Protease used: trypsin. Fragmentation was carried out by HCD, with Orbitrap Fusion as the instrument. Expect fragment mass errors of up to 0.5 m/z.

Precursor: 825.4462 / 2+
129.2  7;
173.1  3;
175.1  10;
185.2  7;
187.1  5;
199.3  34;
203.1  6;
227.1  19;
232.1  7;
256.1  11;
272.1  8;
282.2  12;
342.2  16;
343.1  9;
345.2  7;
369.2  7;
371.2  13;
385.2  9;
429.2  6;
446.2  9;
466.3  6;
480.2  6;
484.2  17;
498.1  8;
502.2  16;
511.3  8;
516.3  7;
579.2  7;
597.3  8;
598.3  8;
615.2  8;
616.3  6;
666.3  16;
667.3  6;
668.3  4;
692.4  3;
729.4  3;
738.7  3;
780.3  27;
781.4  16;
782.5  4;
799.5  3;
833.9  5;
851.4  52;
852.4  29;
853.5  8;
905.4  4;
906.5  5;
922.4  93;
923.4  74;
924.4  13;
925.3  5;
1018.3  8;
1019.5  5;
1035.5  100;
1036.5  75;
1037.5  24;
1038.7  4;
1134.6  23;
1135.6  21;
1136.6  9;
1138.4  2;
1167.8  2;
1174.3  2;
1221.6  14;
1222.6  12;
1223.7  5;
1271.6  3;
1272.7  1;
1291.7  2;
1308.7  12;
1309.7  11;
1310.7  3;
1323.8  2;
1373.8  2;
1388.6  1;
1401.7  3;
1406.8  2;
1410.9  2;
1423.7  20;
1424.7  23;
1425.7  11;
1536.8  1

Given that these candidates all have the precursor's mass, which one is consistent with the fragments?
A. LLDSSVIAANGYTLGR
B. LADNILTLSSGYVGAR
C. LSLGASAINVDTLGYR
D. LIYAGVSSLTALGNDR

Answer: A

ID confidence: 99%
Explained peaks: 175.1 [y1], 232.1 [y2], 345.2 [y3], 446.2 [y4], 666.3 [y6], 780.3 [y7], 851.4 [y8], 922.4 [y9], 1035.5 [y10], 1134.6 [y11], 1221.6 [y12], 1308.7 [y13], 1423.7 [y14], 1536.8 [y15], 227.1 [b2], 342.2 [b3], 516.3 [b5], 615.2 [b6], 799.5 [b8], 905.4 [y9-NH3], 1291.7 [y13-NH3], 1406.8 [y14-NH3], 498.1 [b5-H2O], 597.3 [b6-H2O], 1401.7 [b14-NH3], 199.3 [a2], 667.3 [y6 M+1], 852.4 [y8 M+1], 1036.5 [y10 M+1], 1222.6 [y12 M+1], 1309.7 [y13 M+1]